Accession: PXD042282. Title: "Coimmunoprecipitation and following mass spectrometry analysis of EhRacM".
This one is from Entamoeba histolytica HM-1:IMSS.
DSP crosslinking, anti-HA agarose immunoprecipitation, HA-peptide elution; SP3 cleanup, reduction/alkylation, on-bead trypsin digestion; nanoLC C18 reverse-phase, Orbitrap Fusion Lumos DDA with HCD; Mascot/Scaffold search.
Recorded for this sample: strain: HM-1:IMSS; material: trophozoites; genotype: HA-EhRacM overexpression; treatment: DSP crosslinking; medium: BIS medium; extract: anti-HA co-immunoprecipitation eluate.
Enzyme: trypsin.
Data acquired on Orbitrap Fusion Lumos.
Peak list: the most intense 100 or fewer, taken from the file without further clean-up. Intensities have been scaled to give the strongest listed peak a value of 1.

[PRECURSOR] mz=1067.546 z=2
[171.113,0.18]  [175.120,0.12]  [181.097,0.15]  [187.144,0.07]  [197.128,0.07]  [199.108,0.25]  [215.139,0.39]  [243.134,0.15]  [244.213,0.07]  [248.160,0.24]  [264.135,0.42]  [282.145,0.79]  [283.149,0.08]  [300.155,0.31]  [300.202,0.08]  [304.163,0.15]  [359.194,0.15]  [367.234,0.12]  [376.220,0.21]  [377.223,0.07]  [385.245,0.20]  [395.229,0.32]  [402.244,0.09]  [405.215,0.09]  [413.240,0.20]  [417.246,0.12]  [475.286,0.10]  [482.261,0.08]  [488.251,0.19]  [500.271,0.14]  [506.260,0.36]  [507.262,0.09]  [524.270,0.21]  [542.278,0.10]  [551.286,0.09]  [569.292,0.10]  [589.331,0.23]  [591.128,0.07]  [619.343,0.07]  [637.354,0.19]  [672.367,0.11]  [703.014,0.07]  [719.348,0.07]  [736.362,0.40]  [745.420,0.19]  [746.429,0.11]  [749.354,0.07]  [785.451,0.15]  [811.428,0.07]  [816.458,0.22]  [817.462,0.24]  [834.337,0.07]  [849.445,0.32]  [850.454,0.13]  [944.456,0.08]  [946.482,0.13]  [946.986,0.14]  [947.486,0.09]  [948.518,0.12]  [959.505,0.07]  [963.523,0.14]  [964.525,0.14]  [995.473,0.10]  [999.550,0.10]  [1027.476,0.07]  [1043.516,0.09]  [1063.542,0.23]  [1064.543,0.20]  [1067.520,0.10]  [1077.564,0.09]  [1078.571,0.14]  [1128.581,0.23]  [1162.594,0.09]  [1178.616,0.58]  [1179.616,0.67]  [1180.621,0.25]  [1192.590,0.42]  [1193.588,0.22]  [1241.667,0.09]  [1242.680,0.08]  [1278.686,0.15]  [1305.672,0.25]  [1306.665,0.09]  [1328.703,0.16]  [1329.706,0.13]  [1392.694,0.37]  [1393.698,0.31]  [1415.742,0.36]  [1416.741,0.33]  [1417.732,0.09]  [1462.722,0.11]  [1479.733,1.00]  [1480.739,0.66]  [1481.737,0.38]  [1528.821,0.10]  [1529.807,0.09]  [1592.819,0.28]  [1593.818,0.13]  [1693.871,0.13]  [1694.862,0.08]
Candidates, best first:
  ELPTTISSLEDVLM[Oxidation]NVQTK (confidence 0.90)
Chemical formula: C91H156N22O34S | Share of listed intensity explained: 62% | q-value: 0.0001 | Observed mass: 2133.077 Da | Residues whose order the peaks leave open: E1-L2, P3-T4, T18-K19
Annotated peaks: y2 at 248.160, y3 at 376.220, y4 at 475.286, y5 at 589.331, y6 at 736.362, y7 at 849.445, y8 at 948.518, y9 at 1063.542, y10 at 1192.590, y11 at 1305.672, y12 at 1392.694, y13 at 1479.733, y14 at 1592.819, y15 at 1693.871, y17^2+ at 946.482, b2 at 243.134, b5 at 542.278, y3-NH3 at 359.194, y6-CH4SO at 672.367, y6-NH3 at 719.348, y7-CH4SO at 785.451, y9-CH4SO at 999.550, y10-CH4SO at 1128.581, y11-CH4SO at 1241.667, y12-CH4SO at 1328.703, y13-CH4SO at 1415.742, y13-NH3 at 1462.722, y14-CH4SO at 1528.821, b5-H2O at 524.270, b6-H2O at 637.354, b8-H2O at 811.428, a2 at 215.139, int. PTT-H2O at 282.145, int. PTT at 300.155, int. LPTT at 413.240, int. PTTIS at 500.271, int. PTT-H2O isotope at 283.149, y3 isotope at 377.223, y7 isotope at 850.454, y17^2+ isotope at 946.986, y17^2+ 2nd isotope at 947.486, y9 isotope at 1064.543, y10 isotope at 1193.588, y11-CH4SO isotope at 1242.680, y11 isotope at 1306.665, y12-CH4SO isotope at 1329.706, y12 isotope at 1393.698, y13-CH4SO isotope at 1416.741, y13-CH4SO 2nd isotope at 1417.732, y13 isotope at 1480.739, y13 2nd isotope at 1481.737, y14 isotope at 1593.818, y15 isotope at 1694.862